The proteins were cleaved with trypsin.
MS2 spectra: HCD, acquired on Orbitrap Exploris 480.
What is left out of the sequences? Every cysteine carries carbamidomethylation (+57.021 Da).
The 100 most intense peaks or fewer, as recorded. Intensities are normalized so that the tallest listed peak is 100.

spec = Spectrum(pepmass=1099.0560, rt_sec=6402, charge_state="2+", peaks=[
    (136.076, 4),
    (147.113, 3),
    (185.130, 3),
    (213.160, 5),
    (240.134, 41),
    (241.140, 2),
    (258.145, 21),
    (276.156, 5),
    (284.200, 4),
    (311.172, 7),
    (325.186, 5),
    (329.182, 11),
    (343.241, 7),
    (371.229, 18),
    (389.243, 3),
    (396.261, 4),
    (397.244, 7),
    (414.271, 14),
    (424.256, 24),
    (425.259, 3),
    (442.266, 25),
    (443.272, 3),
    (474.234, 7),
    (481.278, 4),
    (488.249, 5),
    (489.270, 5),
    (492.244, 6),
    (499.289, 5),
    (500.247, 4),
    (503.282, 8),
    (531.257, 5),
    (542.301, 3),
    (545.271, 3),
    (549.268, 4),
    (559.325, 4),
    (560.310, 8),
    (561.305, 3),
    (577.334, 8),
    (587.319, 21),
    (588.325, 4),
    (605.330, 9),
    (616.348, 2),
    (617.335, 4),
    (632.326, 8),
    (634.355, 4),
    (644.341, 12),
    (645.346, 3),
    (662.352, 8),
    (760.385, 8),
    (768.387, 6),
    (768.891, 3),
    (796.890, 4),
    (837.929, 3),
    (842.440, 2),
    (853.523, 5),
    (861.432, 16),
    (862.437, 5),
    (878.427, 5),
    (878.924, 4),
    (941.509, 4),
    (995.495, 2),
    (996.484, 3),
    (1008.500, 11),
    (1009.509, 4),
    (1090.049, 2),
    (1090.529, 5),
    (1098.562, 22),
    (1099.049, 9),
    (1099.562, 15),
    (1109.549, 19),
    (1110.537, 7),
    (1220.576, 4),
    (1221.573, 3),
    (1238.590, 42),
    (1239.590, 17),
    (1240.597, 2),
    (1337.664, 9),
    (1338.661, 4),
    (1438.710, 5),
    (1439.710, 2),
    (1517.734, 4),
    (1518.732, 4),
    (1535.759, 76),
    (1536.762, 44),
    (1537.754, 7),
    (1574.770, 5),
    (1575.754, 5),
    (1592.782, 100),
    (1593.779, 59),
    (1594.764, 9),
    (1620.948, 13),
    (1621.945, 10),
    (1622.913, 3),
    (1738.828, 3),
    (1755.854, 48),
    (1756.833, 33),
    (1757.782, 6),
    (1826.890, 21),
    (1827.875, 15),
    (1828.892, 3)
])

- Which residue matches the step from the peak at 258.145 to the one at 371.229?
  Spacing 113.084 -> leucine or isoleucine (L/I), residue mass 113.084.

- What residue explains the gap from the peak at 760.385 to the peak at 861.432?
  Gap 101.047: threonine (T), residue mass 101.048.

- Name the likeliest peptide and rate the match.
  GTVLAYGPTVETFTQENLEK
Posterior probability: 99%
Alternatives: none found

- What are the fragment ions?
  immonium Y at 136.076, y1 at 147.113, int LA at 185.130, int VL at 213.160, b3-H2O at 240.134, b3-H2O M+1 at 241.140, b3 at 258.145, y2 at 276.156, int VLA at 284.200, b4 at 371.229, y3 at 389.243, a5 at 414.271, b5-H2O at 424.256, b5-H2O M+1 at 425.259, b5 at 442.266, b5 M+1 at 443.272, y4 at 503.282, a6 at 577.334, b6-H2O at 587.319, b6-H2O M+1 at 588.325, b6 at 605.330, y5 at 632.326, a7 at 634.355, b7-H2O at 644.341, b7-H2O M+1 at 645.346, b7 at 662.352, y6 at 760.385, y13^2 at 768.387, y13^2 M+1 at 768.891, y14^2 at 796.890, b9-H2O at 842.440, y7 at 861.432, y7 M+1 at 862.437, y15^2 at 878.427, y15^2 M+1 at 878.924, b10-H2O at 941.509, y8 at 1008.500, y8 M+1 at 1009.509, precursor^2 at 1099.049, y9 at 1109.549, y10-H2O at 1220.576, y10-H2O M+1 at 1221.573, y10 at 1238.590, y10 M+1 at 1239.590, y10 M+2 at 1240.597, y11 at 1337.664, y11 M+1 at 1338.661, y12 at 1438.710, y12 M+1 at 1439.710, y13-NH3 at 1518.732, y13 at 1535.759, y13 M+1 at 1536.762, y13 M+2 at 1537.754, y14-H2O at 1574.770, y14-NH3 at 1575.754, y14 at 1592.782, y14 M+1 at 1593.779, y15-NH3 at 1738.828, y15 at 1755.854, y16 at 1826.890